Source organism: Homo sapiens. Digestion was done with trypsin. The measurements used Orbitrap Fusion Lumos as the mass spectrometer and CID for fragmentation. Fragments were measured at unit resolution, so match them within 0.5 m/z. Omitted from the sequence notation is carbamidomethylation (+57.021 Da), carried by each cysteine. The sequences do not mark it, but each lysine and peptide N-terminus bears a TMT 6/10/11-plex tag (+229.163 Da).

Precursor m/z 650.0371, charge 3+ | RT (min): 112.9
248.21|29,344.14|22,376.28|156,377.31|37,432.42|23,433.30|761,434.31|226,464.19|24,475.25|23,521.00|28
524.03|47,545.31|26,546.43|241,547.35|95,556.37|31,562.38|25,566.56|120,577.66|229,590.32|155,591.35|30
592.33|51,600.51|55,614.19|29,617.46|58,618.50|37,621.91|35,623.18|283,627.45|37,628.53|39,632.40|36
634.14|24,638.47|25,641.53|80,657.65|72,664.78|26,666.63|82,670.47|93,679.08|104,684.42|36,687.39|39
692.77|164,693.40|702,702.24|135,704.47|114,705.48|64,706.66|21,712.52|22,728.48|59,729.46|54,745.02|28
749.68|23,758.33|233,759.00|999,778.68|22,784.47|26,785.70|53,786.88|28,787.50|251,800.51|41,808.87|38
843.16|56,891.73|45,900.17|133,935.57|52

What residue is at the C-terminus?
Lysine, i.e. K.

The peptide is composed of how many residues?
Peptide length = 14 residues.

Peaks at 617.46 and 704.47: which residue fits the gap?
The two peaks differ by 87.01; this matches serine (S), residue mass 87.03.

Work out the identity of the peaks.
y1	376.28
y2	433.30
y3	546.43
y4	617.46
y5	704.47
b1	344.14
b3	556.37
b4	627.45
b5	728.48
b8²⁺	566.56
b9²⁺	623.18
b10²⁺	666.63
b11²⁺	702.24
b12²⁺	758.33
y6-NH3	800.51
y1 M+1	377.31
y2 M+1	434.31
y3 M+1	547.35
y5 M+1	705.48

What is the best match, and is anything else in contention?
NVIATENCISAIGK
Conf.: secure, 99%